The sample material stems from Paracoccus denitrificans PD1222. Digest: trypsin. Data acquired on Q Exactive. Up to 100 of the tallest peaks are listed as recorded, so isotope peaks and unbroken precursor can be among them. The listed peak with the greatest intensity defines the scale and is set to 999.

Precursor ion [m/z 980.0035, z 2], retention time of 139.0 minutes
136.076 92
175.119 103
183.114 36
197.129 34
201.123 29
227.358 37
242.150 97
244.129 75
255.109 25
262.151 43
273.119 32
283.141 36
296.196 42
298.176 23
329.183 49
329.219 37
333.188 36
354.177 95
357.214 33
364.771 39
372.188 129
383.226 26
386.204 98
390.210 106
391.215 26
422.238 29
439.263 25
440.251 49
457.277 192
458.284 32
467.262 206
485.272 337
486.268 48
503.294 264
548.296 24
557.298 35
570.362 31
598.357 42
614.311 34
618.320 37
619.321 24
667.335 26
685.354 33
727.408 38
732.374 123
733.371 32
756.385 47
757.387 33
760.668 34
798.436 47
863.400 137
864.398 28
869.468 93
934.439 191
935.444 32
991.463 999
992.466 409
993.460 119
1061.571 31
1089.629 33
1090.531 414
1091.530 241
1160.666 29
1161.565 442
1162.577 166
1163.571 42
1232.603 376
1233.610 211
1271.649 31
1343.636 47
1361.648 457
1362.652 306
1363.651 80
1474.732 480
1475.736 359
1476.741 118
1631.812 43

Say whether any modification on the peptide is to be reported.
No modification to report.

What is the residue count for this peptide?
Residues: 21.

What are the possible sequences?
{"GALSGVIEAAVGAMNDLGASR": "99%"}

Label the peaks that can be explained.
* 175.119 = y(1) +R
* 262.151 = y(2) +S
* 333.188 = y(3) +A
* 390.210 = y(4) +G
* 503.294 = y(5) +L
* 618.320 = y(6) +D
* 863.400 = y(8) +MN
* 934.439 = y(9) +A
* 991.463 = y(10) +G
* 1090.531 = y(11) +V
* 1161.565 = y(12) +A
* 1232.603 = y(13) +A
* 1361.648 = y(14) +E
* 1474.732 = y(15) +I
* 242.150 = b(3) +GAL
* 329.183 = b(4) +S
* 386.204 = b(5) +G
* 485.272 = b(6) +V
* 598.357 = b(7) +I
* 798.436 = b(9) +EA
* 869.468 = b(10) +A
* 486.268 = y(5)-NH3
* 1343.636 = y(14)-H2O
* 467.262 = b(6)-H2O
* 457.277 = a(6)
* 570.362 = a(7)
* 183.114 = internal LS-H2O
* 201.123 = internal LS
* 244.129 = internal SGV
* 357.214 = internal LSGV
* 391.215 = y(4) iso1
* 458.284 = a(6) iso1
* 619.321 = y(6) iso1
* 864.398 = y(8) iso1
* 935.444 = y(9) iso1
* 992.466 = y(10) iso1
* 993.460 = y(10) iso2
* 1091.530 = y(11) iso1
* 1162.577 = y(12) iso1
* 1163.571 = y(12) iso2
* 1233.610 = y(13) iso1
* 1362.652 = y(14) iso1
* 1363.651 = y(14) iso2
* 1475.736 = y(15) iso1
* 1476.741 = y(15) iso2

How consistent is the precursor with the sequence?
Error in ppm: +1.7 (calculated m/z 980.0018).

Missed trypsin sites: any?
No missed sites.